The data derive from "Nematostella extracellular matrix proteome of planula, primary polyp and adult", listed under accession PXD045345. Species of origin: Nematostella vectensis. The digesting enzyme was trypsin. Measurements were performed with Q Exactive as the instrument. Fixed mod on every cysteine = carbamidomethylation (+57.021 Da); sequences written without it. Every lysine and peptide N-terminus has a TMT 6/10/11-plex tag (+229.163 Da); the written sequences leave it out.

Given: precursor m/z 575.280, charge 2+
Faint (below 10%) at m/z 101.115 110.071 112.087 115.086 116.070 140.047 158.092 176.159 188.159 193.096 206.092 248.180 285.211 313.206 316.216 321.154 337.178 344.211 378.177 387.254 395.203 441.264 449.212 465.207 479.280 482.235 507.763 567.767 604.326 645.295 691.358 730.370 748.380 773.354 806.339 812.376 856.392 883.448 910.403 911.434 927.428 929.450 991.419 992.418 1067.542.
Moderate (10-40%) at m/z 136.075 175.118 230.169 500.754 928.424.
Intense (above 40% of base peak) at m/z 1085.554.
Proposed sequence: M[Oxidation]QYSGYR - 99%
Formula: C47[13C]4H77N12[15N]O15S | Theoretical neutral mass: 1148.5487 Da | Explained intensity: 27% | Backbone bonds with an ion: 6 of 6 | From protein: Secretory carrier-associated membrane protein (NEMVEDRAFT_v1g218524, A7SWE3) | Position in protein: 118-124 | Protein's organism: Nematostella vectensis | Observed mass: 1148.545 Da | Order not shown by the fragments: none
Interpreted peaks: 112.087 = imm(R-NH3) | 136.075 = imm(Y) | 158.092 = y1-NH3 | 175.118 = y1 | 230.169 = intact tag | 321.154 = y2-NH3 | 378.177 = y3-NH3 | 395.203 = y3 | 441.264 = b2-CH4SO | 465.207 = y4-NH3 | 482.235 = y4 | 604.326 = b3-CH4SO | 645.295 = y5 | 691.358 = b4-CH4SO | 748.380 = b5-CH4SO | 773.354 = y6 | 812.376 = b5